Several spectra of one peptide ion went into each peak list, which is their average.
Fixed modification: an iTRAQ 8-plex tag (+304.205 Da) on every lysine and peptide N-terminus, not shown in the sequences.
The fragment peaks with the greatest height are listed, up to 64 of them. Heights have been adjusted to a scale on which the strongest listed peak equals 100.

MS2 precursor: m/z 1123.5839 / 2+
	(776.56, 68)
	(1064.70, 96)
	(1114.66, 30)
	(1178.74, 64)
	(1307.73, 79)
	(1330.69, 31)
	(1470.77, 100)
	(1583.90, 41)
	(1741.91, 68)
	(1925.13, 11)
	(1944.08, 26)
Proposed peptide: AETVAYEDFVTAGSIAAAR (confidence 0.90)
Mods: only the fixed ones | Calculated monoisotopic mass: 2245.1533 Da
Peak identities: 1178.74 y12 | 1307.73 y13 | 1470.77 y14 | 1741.91 y17 | 776.56 b5 | 1330.69 b9 | 1583.90 b12-H2O | 1114.66 prec-H2O 2+

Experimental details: The sample was prepared from Arabidopsis thaliana. MS/MS fragmentation: CID. Low-resolution MS/MS; allow 0.5 m/z on fragment masses.